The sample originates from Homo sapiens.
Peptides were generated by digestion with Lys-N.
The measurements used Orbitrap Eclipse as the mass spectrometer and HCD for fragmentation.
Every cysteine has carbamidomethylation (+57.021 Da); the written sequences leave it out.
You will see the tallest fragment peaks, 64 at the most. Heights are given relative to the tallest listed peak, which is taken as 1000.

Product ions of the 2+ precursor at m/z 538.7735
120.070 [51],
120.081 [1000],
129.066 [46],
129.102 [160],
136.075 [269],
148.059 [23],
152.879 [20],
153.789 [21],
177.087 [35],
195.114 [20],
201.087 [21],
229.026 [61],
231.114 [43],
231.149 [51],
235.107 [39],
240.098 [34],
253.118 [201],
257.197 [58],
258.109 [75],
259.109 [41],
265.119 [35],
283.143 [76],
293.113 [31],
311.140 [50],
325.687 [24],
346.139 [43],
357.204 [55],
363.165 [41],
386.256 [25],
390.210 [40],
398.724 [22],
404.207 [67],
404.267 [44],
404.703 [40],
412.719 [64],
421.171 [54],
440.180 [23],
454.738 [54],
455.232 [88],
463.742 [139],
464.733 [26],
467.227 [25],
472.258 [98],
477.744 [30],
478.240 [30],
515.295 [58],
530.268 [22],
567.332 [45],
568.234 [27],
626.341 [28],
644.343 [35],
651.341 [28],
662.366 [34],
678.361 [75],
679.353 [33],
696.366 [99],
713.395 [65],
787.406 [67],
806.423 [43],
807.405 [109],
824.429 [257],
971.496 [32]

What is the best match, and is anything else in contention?
KKFYEQFS
Assignment confidence: confident, 99%

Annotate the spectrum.
120.081 is imm. F | 136.075 is imm. Y | 824.429 is b_6 | 253.118 is y_2 | 807.405 is b_6-NH3 | 696.366 is b_5 | 283.143 is internal FY-CO | 678.361 is b_5-H2O | 258.109 is internal EQ | 404.207 is b_6-NH3^2 | 412.719 is b_6^2 | 257.197 is b_2 | 421.171 is internal YEQ | 311.140 is internal FY | 567.332 is b_4 | 404.267 is b_3 | 806.423 is b_6-H2O | 363.165 is y_3-H2O | 235.107 is y_2-H2O | 265.119 is internal YE-CO | 240.098 is internal EQ-H2O | 679.353 is b_5-NH3 | 971.496 is b_7 | 293.113 is internal YE | 477.744 is b_7-NH3^2 | 386.256 is b_3-H2O | 440.180 is internal FYE | 530.268 is p-NH3^2

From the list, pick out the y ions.
y2.

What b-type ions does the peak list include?
b2, b3, b4, b5, b6 and b7.

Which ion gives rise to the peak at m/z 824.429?
The peak at m/z 824.429 belongs to b_6, i.e. the first 6 residues (KKFYEQ), charge 1+.